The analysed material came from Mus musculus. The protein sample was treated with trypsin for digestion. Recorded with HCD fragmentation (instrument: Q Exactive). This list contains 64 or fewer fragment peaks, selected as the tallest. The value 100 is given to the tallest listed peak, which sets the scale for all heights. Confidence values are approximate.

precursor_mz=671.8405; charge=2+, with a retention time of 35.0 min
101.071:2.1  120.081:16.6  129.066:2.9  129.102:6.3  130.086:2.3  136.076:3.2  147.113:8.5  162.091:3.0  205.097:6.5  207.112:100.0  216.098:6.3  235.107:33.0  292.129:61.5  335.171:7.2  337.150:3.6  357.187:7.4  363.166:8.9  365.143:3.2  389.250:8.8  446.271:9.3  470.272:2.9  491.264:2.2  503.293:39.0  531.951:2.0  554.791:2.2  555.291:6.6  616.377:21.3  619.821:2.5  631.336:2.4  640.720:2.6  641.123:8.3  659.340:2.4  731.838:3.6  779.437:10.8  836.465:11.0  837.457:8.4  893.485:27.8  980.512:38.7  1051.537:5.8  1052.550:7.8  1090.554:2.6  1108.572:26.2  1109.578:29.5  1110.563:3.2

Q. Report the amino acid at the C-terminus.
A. K = lysine.

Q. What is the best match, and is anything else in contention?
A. {"SFGASGGYIGGK(+114.04)K": "99%"}

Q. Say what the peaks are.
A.
ion	m/z
internal-GA-CO	101.071
Imm-F	120.081
internal-GA	129.066
y_1-H2O	129.102
y_1-NH3	130.086
Imm-Y	136.076
y_1	147.113
internal-FG	205.097
a_2	207.112
internal-GAS	216.098
b_2	235.107
b_3	292.129
a_4	335.171
internal-GGK(+114.04)	357.187
b_4	363.166
internal-SGGY	365.143
y_2	389.250
y_3	446.271
internal-IGGK(+114.04)	470.272
y_4	503.293
y_11++	554.791
y_5	616.377
y_6	779.437
y_7	836.465
y_8	893.485
y_9	980.512
y_11-H2O	1090.554
y_11	1108.572
y_11 M+1	1109.578

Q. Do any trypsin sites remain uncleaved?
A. It has none.